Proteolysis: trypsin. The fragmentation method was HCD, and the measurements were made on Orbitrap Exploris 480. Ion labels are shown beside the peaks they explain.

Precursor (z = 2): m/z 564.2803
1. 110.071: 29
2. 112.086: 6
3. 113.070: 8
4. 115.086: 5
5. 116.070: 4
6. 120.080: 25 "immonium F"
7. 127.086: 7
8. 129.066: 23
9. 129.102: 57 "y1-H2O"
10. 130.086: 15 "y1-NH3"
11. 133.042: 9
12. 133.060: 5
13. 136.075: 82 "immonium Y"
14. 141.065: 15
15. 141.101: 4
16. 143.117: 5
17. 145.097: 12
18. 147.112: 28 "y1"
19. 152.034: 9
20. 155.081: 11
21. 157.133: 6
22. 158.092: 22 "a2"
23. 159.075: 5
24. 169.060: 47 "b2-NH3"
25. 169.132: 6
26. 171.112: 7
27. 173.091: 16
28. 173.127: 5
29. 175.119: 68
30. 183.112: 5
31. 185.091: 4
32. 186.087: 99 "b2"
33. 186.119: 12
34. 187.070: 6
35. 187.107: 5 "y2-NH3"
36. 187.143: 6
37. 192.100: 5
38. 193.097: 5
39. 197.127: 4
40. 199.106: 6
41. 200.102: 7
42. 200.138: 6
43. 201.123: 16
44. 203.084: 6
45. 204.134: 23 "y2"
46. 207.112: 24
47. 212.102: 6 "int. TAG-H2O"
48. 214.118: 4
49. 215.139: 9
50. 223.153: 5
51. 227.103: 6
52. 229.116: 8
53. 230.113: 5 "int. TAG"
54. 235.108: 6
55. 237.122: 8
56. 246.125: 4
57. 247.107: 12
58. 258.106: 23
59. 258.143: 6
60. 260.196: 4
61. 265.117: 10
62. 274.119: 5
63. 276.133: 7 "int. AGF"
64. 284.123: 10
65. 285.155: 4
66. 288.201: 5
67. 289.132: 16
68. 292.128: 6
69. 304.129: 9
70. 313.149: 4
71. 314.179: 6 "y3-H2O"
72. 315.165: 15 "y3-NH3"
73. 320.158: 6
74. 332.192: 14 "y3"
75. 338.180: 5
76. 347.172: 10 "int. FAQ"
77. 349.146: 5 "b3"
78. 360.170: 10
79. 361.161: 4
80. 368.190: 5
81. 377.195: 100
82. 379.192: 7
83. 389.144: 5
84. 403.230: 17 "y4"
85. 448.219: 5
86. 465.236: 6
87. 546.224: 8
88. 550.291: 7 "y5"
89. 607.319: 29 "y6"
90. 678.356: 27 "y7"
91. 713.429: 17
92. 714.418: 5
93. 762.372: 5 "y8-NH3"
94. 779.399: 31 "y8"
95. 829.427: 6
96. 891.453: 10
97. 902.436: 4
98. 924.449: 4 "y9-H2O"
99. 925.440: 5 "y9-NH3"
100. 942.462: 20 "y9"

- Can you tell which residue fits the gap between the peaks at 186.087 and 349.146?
  The gap is 163.059, which matches tyrosine (Y), residue mass 163.063.

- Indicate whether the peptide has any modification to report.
  No, there is none to report.

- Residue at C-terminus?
  Lysine (K).

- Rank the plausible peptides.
  GQYTAGFAQGK (confidence 99%)

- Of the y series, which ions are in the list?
  y1, y2, y3, y4, y5, y6, y7, y8 and y9.

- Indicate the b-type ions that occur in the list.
  b2 and b3.